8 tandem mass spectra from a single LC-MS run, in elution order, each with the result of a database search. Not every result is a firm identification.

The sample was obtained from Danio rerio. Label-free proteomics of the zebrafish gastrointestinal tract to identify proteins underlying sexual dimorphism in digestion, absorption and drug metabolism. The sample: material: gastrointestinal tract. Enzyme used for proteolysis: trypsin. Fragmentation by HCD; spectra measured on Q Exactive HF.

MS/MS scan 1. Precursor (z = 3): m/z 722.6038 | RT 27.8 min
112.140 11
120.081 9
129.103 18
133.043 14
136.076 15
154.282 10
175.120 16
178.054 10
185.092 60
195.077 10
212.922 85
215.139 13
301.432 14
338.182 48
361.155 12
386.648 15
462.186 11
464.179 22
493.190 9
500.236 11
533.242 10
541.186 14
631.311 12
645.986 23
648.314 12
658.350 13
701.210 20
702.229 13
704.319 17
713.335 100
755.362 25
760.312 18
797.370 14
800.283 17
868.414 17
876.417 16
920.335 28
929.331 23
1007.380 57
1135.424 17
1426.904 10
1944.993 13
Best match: C(+57.02)DHQC(+57.02)VETQSC(+57.02)C(+57.02)FDYR selected as M+1
P(correct): 0.99
Other candidates: none in contention
Bonds covered: 10 of 15
Measured neutral mass: 2164.790 Da (M+1 peak)
Identified fragments: Imm-F = 120.081 | a_1 = 133.043 | Imm-Y = 136.076 | y_1 = 175.120 | y_2 = 338.182 | b_4 = 541.186 | b_5 = 701.210 | y_5 = 760.312 | b_6 = 800.283 | y_6 = 920.335 | b_7 = 929.331 | y_7 = 1007.380 | y_8 = 1135.424

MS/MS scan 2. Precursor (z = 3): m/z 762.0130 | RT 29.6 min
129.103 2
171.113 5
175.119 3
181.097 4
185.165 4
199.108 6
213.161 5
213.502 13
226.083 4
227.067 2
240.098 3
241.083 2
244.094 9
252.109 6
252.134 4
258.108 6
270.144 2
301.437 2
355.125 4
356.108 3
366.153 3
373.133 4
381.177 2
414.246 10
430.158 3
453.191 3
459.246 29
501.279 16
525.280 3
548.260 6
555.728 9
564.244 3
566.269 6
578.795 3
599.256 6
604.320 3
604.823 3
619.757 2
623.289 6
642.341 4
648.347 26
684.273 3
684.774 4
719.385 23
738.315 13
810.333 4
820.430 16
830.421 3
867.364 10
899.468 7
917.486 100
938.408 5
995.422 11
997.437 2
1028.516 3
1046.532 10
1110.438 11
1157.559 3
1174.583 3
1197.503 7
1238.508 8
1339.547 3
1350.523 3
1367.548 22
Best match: NHNSID(+57.02)EQDQEPTAFSPAAR
P(correct): 0.70
Other candidates: none in contention
Measured neutral mass: 2283.017 Da
Identified fragments: int. PT-CO = 171.113 | y_1 = 175.119 | int. PT-H2O = 181.097 | int. PT = 199.108 | int. EQ-H2O = 240.098 | int. QD = 244.094 | b_2 = 252.109 | int. PTA-H2O = 252.134 | int. EQ = 258.108 | int. PTA = 270.144 | int. EQD-H2O = 355.125 | b_3 = 366.153 | int. EQD = 373.133 | y_4 = 414.246 | int. D(+57.02)EQ = 430.158 | y_9 2+ = 459.246 | y_5 = 501.279 | b_5-H2O = 548.260 | b_9 2+ = 555.728 | b_5 = 566.269 | y_11-H2O 2+ = 578.795 | b_10 2+ = 619.757 | y_6 = 648.347 | b_11 2+ = 684.273 | b_11 2+ isotope = 684.774 | y_7 = 719.385 | b_6 = 738.315 | b_14-NH3 2+ = 810.333 | y_8 = 820.430 | b_7 = 867.364 | y_9-H2O = 899.468 | y_9 = 917.486 | b_8 = 995.422 | y_10-H2O = 1028.516 | y_10 = 1046.532 | b_9 = 1110.438 | y_11-NH3 = 1157.559 | y_11 = 1174.583 | b_10 = 1238.508 | a_11 = 1339.547 | b_11-NH3 = 1350.523 | b_11 = 1367.548

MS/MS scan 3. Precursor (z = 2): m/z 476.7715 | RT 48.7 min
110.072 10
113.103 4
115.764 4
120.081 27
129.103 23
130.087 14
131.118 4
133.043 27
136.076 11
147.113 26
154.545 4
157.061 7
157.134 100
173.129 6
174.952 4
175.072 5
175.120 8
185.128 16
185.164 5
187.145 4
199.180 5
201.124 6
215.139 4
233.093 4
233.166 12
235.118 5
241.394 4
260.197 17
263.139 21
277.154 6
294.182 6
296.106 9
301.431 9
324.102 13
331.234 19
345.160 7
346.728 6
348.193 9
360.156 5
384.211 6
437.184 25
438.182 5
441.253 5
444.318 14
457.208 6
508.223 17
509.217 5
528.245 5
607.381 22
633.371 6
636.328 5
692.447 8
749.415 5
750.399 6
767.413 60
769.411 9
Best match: ALC(+57.02)YLALK selected as M+1
P(correct): 0.99
Other candidates: none in contention
Bonds covered: 6 of 7
Measured neutral mass: 951.528 Da (M+1 peak)
Identified fragments: y_1-H2O = 129.103 | y_1-NH3 = 130.087 | Imm-C(cam) = 133.043 | Imm-Y = 136.076 | y_1 = 147.113 | a_2 = 157.134 | b_2 = 185.128 | y_2 = 260.197 | int. YL = 277.154 | int. C(+57.02)Y-CO = 296.106 | int. C(+57.02)Y = 324.102 | y_3 = 331.234 | b_3 = 345.160 | int. YLA = 348.193 | y_6 2+ = 384.211 | int. LC(+57.02)Y = 437.184 | y_4 = 444.318 | b_4 = 508.223 | y_5 = 607.381 | y_6 = 767.413

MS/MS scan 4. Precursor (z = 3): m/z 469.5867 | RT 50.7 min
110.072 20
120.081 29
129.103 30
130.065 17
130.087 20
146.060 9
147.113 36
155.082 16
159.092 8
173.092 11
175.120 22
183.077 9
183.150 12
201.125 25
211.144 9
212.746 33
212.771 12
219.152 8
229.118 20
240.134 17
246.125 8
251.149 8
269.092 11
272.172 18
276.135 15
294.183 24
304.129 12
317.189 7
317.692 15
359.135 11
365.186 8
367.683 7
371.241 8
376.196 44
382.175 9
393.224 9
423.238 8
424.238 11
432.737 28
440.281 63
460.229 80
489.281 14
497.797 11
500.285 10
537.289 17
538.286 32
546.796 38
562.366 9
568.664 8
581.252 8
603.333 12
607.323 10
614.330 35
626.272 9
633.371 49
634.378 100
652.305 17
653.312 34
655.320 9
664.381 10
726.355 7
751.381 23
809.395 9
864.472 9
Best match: EALDILHNEVPR selected as M+1
P(correct): 0.99
Other candidates: none in contention
Bonds covered: 10 of 11
Measured neutral mass: 1405.738 Da (M+1 peak)
Identified fragments: Imm-H = 110.072 | a_2 = 173.092 | y_1 = 175.120 | b_2-H2O = 183.077 | y_2 = 272.172 | y_6-NH3 2+ = 367.683 | y_3 = 371.241 | y_6 2+ = 376.196 | y_7 2+ = 432.737 | y_8 2+ = 489.281 | y_4 = 500.285 | y_9-NH3 2+ = 538.286 | y_9 2+ = 546.796 | y_10 2+ = 603.333 | b_11-H2O 2+ = 607.323 | y_5 = 614.330 | y_6 = 751.381 | y_7 = 864.472

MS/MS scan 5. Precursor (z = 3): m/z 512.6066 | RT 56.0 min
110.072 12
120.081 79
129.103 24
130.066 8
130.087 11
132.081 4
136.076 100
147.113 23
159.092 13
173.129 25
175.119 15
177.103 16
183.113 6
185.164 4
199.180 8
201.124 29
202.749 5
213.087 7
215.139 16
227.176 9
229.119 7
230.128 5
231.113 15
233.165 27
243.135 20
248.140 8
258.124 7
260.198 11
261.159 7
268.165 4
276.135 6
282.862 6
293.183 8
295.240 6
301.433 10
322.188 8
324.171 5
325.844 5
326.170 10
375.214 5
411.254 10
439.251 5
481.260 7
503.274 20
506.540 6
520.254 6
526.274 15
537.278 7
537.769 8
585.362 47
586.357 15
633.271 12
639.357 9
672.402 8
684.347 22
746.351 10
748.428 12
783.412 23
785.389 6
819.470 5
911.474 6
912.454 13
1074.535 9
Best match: FLSIYGSQIDVHR selected as M+1
P(correct): 0.90
Other candidates: none in contention
Bonds covered: 7 of 12
Measured neutral mass: 1534.798 Da (M+1 peak)
Identified fragments: Imm-H = 110.072 | Imm-F = 120.081 | Imm-Y = 136.076 | y_1 = 175.119 | a_2 = 233.165 | b_2 = 261.159 | y_3 = 411.254 | y_4 = 526.274 | y_9 2+ = 537.769 | y_5 = 639.357 | y_8 = 911.474 | y_9 = 1074.535

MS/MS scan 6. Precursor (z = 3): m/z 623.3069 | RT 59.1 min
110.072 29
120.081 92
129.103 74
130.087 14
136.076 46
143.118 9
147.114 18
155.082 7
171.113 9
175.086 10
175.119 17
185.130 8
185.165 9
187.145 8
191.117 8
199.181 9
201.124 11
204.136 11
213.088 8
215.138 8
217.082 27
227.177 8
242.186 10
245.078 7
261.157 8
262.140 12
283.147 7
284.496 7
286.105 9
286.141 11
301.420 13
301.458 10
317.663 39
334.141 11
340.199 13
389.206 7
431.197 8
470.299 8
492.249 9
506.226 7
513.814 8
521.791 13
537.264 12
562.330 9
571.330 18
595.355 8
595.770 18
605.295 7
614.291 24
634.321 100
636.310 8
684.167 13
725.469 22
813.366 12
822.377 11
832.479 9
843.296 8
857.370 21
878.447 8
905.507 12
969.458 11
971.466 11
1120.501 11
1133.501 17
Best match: KIPGFC(+57.02)EGGSSIPGFEGK selected as M+1
P(correct): 0.85
Other candidates: none in contention
Bonds covered: 6 of 17
Measured neutral mass: 1866.899 Da (M+1 peak)
Identified fragments: Imm-F = 120.081 | y_1-H2O = 129.103 | y_1-NH3 = 130.087 | y_1 = 147.114 | y_2 = 204.136 | b_2 = 242.186 | y_6 2+ = 317.663 | int. GFE = 334.141 | y_5 = 537.264 | y_6 = 634.321 | y_16 2+ = 813.366 | b_11 = 1120.501

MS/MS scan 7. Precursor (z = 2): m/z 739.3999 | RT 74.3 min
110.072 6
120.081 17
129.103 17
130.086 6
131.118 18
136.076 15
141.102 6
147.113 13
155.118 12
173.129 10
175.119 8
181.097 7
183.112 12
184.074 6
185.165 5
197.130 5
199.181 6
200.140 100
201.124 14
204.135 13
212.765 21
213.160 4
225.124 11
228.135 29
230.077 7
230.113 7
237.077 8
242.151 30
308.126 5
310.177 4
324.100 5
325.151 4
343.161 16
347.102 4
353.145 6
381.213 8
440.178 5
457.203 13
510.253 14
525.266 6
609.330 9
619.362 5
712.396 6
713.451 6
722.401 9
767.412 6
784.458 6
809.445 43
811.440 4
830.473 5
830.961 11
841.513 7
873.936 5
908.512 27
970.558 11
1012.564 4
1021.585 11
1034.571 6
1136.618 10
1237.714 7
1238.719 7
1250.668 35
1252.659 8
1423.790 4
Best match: NINDLVSLVEAYK
P(correct): 0.99
Other candidates: none in contention
Bonds covered: 11 of 12
Measured neutral mass: 1476.785 Da
Identified fragments: y_1-H2O = 129.103 | y_1-NH3 = 130.086 | Imm-Y = 136.076 | y_1 = 147.113 | int. SL-CO = 173.129 | int. SL-H2O = 183.112 | int. LV-CO = 185.165 | a_2 = 200.140 | int. SL = 201.124 | int. LV = 213.160 | b_2 = 228.135 | int. ND = 230.077 | y_2 = 310.177 | b_3-NH3 = 325.151 | int. IND = 343.161 | y_3 = 381.213 | b_4-NH3 = 440.178 | b_4 = 457.203 | y_4 = 510.253 | y_5 = 609.330 | y_6 = 722.401 | y_7 = 809.445 | y_8 = 908.512 | y_9 = 1021.585 | y_10 = 1136.618 | y_11 = 1250.668

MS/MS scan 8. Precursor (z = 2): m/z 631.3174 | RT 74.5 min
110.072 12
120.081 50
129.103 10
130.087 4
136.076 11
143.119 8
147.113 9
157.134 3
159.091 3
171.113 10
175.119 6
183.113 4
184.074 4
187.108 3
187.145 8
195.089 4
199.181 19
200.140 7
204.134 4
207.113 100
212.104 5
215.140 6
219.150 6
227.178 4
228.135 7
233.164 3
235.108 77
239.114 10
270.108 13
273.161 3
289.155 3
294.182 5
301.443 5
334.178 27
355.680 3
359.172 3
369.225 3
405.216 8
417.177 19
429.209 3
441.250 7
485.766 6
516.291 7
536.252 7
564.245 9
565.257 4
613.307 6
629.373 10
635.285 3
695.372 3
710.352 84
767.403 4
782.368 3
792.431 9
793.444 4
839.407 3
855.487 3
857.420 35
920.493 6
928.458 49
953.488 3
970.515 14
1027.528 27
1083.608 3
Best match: SFVAFPD(+57.02)FFK
P(correct): 0.75
Other candidates: none in contention
Measured neutral mass: 1260.620 Da
Identified fragments: Imm-F = 120.081 | y_1-H2O = 129.103 | y_1-NH3 = 130.087 | int. VA-CO = 143.119 | y_1 = 147.113 | int. VA = 171.113 | a_2 = 207.113 | b_2 = 235.108 | int. PD(+57.02) = 270.108 | y_2 = 294.182 | b_3 = 334.178 | y_5 2+ = 355.680 | b_4 = 405.216 | int. FPD(+57.02) = 417.177 | y_3 = 441.250 | int. FPD(+57.02)F = 564.245 | y_5 = 710.352 | y_6-H2O = 839.407 | y_6 = 857.420 | y_7 = 928.458 | y_8 = 1027.528